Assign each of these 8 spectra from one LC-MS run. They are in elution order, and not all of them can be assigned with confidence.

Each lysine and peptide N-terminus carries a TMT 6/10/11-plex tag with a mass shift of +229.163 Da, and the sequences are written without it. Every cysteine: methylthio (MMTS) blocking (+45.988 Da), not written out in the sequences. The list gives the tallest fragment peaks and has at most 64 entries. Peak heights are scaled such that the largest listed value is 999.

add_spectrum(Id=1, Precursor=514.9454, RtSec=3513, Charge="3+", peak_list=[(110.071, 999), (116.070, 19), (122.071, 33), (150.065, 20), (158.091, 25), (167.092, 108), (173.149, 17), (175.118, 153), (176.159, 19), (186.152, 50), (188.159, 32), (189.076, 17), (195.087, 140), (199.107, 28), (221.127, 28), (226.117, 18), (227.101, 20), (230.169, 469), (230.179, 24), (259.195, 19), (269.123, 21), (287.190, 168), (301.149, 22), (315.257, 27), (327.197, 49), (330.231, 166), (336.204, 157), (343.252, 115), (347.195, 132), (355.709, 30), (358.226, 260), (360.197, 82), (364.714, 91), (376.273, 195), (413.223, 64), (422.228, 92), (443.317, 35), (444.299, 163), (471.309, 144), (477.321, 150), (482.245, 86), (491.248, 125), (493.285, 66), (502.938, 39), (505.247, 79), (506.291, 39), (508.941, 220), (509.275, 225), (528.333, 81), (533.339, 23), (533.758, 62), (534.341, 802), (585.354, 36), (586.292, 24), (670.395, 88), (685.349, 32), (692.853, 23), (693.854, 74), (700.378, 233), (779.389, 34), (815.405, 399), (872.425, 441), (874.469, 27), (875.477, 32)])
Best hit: GALGGDDGHGTK (prob. 0.99)
Modifications: only the fixed ones
Elemental formula: C59[13C]8H109N17[15N]2O22
Precursor error: -3.9 ppm
Observed mass: 1541.814 Da
Peaks accounted for: 376.273 (y1); 477.321 (y2); 534.341 (y3); 336.204 (y4^2); 364.714 (y5^2); 422.228 (y6^2); 287.190 (b1); 358.226 (b2); 471.309 (b3); 528.333 (b4); 585.354 (b5); 700.378 (b6); 815.405 (b7); 872.425 (b8); 505.247 (b9^2); 533.758 (b10^2); 327.197 (y4-H2O^2); 355.709 (y5-H2O^2); 413.223 (y6-H2O^2); 259.195 (a1); 330.231 (a2); 443.317 (a3); 508.941 (precursor-H2O^3); 167.092 (int(GH-CO)); 195.087 (int(GH)); 110.071 (immonium H); 230.169 (cleaved tag); 509.275 (precursor-H2O^3 M+1)

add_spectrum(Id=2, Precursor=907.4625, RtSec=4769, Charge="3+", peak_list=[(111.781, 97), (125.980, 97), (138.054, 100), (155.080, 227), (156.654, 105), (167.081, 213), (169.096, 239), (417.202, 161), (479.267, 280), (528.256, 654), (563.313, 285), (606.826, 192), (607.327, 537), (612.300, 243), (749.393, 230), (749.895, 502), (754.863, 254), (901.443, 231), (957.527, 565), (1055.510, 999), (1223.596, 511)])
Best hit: RSSGTAPAPASPSTPAPGPGGEAESVR (prob. 0.60)
Observed mass: 2719.366 Da
Peaks accounted for: 901.443 (y9); 1055.510 (y11); 528.256 (y11^2); 1223.596 (y13); 612.300 (y13^2); 754.863 (y16^2); 957.527 (b8); 479.267 (b8^2); 563.313 (b10^2); 606.826 (b11^2); 749.393 (b14^2); 155.080 (int(PG)); 169.096 (int(AP))

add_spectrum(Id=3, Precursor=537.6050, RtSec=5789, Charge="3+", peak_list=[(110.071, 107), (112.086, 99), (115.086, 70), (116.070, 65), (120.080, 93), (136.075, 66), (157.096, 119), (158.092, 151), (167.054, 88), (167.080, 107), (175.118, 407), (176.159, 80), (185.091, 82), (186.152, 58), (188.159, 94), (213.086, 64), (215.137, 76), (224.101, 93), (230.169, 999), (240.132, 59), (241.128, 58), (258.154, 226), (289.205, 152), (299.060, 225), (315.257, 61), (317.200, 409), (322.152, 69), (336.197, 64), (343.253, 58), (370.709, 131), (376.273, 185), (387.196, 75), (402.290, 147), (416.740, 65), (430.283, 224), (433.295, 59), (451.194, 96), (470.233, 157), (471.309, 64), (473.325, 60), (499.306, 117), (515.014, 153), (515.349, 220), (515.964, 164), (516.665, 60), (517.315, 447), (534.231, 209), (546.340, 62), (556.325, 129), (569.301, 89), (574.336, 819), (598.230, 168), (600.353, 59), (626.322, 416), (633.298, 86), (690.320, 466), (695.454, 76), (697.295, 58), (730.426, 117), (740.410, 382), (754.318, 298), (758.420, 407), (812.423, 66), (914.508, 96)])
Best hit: SISGPSVGVM(+15.99)EM(+15.99)R (prob. 0.99)
Modifications: oxidation on M10 and oxidation on M12
Elemental formula: C63[13C]4H116N17[15N]O23S2
Precursor error: -4.6 ppm
Observed mass: 1609.793 Da
Peaks accounted for: 175.118 (y1); 322.152 (y2); 451.194 (y3); 598.230 (y4); 697.295 (y5); 754.318 (y6); 317.200 (b1); 430.283 (b2); 517.315 (b3); 574.336 (b4); 758.420 (b6); 914.508 (b8); 158.092 (y1-NH3); 258.154 (y2-CH4SO); 387.196 (y3-CH4SO); 534.231 (y4-CH4SO); 633.298 (y5-CH4SO); 690.320 (y6-CH4SO); 499.306 (b3-H2O); 556.325 (b4-H2O); 740.410 (b6-H2O); 289.205 (a1); 402.290 (a2); 546.340 (a4); 730.426 (a6); 157.096 (int(VG)); 167.080 (int(PS-H2O)); 185.091 (int(PS)); 112.086 (immonium R-NH3); 230.169 (cleaved tag)

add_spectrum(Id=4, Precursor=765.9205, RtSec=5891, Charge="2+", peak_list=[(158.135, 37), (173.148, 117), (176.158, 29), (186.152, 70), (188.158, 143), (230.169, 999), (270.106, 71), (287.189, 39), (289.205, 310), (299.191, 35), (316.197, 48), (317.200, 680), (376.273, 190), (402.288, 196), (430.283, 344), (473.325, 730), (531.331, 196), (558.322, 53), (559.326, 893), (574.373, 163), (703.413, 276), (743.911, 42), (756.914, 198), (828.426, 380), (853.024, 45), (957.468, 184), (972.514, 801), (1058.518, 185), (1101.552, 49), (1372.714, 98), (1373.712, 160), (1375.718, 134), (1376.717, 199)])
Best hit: SLEPGDETPK (prob. 0.99)
Modifications: only the fixed ones
Elemental formula: C61[13C]8H113N13[15N]2O23
Precursor error: -5.1 ppm
Observed mass: 1529.826 Da
Peaks accounted for: 376.273 (y1); 473.325 (y2); 574.373 (y3); 703.413 (y4); 972.514 (y7); 1101.552 (y8); 317.200 (b1); 430.283 (b2); 559.326 (b3); 828.426 (b6); 957.468 (b7); 1058.518 (b8); 289.205 (a1); 402.288 (a2); 531.331 (a3); 756.914 (precursor-H2O^2); 270.106 (int(PGD)); 230.169 (cleaved tag)

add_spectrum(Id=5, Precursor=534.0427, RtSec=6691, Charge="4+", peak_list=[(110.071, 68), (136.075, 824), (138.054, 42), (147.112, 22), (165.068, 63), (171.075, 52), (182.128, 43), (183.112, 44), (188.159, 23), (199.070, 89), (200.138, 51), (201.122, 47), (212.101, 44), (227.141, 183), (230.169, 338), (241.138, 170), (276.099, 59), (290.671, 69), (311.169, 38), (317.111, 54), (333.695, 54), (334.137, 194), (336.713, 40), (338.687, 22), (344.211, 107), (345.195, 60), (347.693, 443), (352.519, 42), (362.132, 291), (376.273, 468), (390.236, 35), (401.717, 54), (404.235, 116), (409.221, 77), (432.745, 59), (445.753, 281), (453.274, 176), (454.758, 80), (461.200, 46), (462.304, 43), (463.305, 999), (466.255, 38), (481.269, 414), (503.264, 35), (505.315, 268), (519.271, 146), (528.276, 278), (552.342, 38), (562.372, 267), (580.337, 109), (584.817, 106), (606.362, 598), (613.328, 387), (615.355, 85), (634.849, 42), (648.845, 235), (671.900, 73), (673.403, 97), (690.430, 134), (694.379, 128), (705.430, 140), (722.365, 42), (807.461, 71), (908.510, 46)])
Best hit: GGHVNLTM(+15.99)LGAM(+15.99)QVSK (prob. 0.99)
Modifications: oxidation on M8 and oxidation on M12
Elemental formula: C85[13C]8H159N23[15N]2O27S2
Precursor error: -3.3 ppm
Observed mass: 2132.142 Da
Peaks accounted for: 376.273 (y1); 463.305 (y2); 562.372 (y3); 690.430 (y4); 344.211 (b2); 481.269 (b3); 241.138 (b3^2); 580.337 (b4); 290.671 (b4^2); 694.379 (b5); 347.693 (b5^2); 807.461 (b6); 404.235 (b6^2); 908.510 (b7); 454.758 (b7^2); 528.276 (b8^2); 584.817 (b9^2); 613.328 (b10^2); 648.845 (b11^2); 722.365 (b12^2); 673.403 (y4-NH3); 336.713 (y4-H2O^2); 338.687 (b5-H2O^2); 445.753 (b7-H2O^2); 519.271 (b8-H2O^2); 453.274 (a3); 552.342 (a4); 276.099 (int(M(+15.99)Q)); 110.071 (immonium H); 230.169 (cleaved tag)

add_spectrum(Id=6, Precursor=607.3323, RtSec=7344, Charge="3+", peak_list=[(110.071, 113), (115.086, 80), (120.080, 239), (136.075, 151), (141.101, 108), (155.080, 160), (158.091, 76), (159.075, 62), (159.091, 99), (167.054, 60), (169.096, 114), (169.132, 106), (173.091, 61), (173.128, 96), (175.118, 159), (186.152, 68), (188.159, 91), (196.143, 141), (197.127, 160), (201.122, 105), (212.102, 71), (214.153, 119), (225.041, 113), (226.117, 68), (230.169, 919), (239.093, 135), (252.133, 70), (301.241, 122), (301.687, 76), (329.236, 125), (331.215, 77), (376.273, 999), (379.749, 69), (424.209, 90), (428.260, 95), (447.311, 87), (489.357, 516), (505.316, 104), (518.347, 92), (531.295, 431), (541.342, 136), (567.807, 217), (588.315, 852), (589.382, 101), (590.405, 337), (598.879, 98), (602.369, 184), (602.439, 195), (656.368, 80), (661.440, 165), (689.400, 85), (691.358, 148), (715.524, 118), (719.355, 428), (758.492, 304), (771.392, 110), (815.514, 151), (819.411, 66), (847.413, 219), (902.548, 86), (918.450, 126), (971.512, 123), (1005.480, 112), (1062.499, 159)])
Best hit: VSDGMQASGPATLK (prob. 0.99)
Modifications: only the fixed ones
Elemental formula: C72[13C]8H136N18[15N]2O25S
Precursor error: -9.0 ppm
Observed mass: 1818.975 Da
Peaks accounted for: 376.273 (y1); 489.357 (y2); 590.405 (y3); 661.440 (y4); 758.492 (y5); 379.749 (y5^2); 815.514 (y6); 902.548 (y7); 329.236 (b1); 531.295 (b3); 588.315 (b4); 719.355 (b5); 847.413 (b6); 918.450 (b7); 1005.480 (b8); 1062.499 (b9); 301.241 (a1); 691.358 (a5); 141.101 (int(PA-CO)); 155.080 (int(GP)); 159.075 (int(AS)); 169.096 (int(PA)); 173.091 (int(AT)); 226.117 (int(GPA)); 230.169 (cleaved tag)

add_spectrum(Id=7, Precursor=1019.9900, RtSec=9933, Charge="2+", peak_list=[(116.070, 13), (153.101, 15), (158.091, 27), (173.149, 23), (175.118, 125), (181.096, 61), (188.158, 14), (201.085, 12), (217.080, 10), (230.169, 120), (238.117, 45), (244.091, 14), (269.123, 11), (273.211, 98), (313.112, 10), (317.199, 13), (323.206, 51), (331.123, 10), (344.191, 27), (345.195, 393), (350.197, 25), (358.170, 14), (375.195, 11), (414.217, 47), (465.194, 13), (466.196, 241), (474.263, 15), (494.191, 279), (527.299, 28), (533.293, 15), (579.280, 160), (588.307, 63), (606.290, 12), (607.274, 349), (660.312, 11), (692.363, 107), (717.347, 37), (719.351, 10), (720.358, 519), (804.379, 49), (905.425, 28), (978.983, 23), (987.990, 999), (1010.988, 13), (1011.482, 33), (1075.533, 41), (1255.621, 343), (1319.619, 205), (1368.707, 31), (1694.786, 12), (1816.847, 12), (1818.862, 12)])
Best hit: DCLIPM(+15.99)GITSENVAER (prob. 0.99)
Modifications: oxidation on M6
Elemental formula: C81[13C]4H144N21[15N]O29S3
Precursor error: -4.0 ppm
Observed mass: 2037.965 Da
Peaks accounted for: 175.118 (y1); 375.195 (y3); 474.263 (y4); 588.307 (y5); 717.347 (y6); 804.379 (y7); 905.425 (y8); 1075.533 (y10); 1319.619 (y12); 660.312 (y12^2); 1694.786 (y15); 345.195 (b1); 494.191 (b2); 607.274 (b3); 720.358 (b4); 158.091 (y1-NH3); 358.170 (y3-NH3); 1255.621 (y12-CH4SO); 1368.707 (y13-CH4SO); 317.199 (a1); 466.196 (a2); 579.280 (a3); 692.363 (a4); 987.990 (precursor-CH4SO^2); 1010.988 (precursor-H2O^2); 1011.482 (precursor-NH3^2); 201.085 (int(AE)); 217.080 (int(SE)); 244.091 (int(EN)); 313.112 (int(SEN-H2O)); 331.123 (int(SEN)); 230.169 (cleaved tag)

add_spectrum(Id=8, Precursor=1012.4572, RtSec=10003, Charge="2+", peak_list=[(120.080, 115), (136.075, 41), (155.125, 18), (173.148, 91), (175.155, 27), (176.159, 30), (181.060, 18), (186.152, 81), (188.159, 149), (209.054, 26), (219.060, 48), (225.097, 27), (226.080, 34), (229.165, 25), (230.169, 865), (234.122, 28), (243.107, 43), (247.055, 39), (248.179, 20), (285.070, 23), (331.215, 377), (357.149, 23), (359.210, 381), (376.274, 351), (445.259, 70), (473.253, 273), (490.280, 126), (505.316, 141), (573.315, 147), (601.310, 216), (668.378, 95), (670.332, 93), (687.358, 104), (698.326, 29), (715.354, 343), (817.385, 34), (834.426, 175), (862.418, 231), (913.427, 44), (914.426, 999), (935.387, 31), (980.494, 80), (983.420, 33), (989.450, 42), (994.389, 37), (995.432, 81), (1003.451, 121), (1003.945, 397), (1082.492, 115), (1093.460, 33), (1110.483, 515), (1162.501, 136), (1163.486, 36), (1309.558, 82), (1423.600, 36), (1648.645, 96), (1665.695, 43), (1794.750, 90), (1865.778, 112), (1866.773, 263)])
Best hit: ENQNFCVPCYEK (prob. 0.99)
Modifications: only the fixed ones
Elemental formula: C81[13C]8H136N18[15N]2O25S4
Precursor error: -3.9 ppm
Observed mass: 2022.900 Da
Peaks accounted for: 376.274 (y1); 505.316 (y2); 668.378 (y3); 914.426 (y5); 1309.558 (y8); 1423.600 (y9); 1665.695 (y11); 359.210 (b1); 473.253 (b2); 601.310 (b3); 715.354 (b4); 862.418 (b5); 1110.483 (b7); 1648.645 (b11); 698.326 (b4-NH3); 994.389 (b6-NH3); 1093.460 (b7-NH3); 331.215 (a1); 445.259 (a2); 573.315 (a3); 687.358 (a4); 834.426 (a5); 1082.492 (a7); 1003.451 (precursor-H2O^2); 1003.945 (precursor-NH3^2); 219.060 (int(PC-CO)); 243.107 (int(NQ)); 247.055 (int(PC)); 357.149 (int(NQN)); 120.080 (immonium F); 136.075 (immonium Y); 230.169 (cleaved tag)

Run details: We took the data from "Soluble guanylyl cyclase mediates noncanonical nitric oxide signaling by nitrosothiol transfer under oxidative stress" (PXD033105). The study covers Mus musculus and Rattus norvegicus. Peptides were generated by digestion with trypsin. The data come from Q Exactive HF.